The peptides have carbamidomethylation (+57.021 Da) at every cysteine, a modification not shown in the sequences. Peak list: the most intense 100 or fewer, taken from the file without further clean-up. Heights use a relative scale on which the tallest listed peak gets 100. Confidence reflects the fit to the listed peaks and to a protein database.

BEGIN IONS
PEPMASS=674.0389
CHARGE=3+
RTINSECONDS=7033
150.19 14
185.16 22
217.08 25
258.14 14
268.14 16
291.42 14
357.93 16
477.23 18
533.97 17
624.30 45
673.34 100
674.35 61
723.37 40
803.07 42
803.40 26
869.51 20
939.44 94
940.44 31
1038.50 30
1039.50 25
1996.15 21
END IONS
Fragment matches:
* 185.16 = a2
* 217.08 = int(SE)
* 258.14 = int(TGV)
* 477.23 = y4
* 624.30 = y5
* 723.37 = y6
* 869.51 = b9
* 939.44 = y8
* 1038.50 = y9
* 1039.50 = y9+i
Sequence: VLQTITGVGLVSEVFNESK
Chance of being right: 90%
Explained intensity: 48%
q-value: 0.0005
Measured neutral mass: 2019.095 Da
Stretches of unproven order: V1-G9, S12-E13, N16-K19

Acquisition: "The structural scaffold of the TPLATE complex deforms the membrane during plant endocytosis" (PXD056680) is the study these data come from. Sample species: Arabidopsis thaliana. Enzyme: trypsin.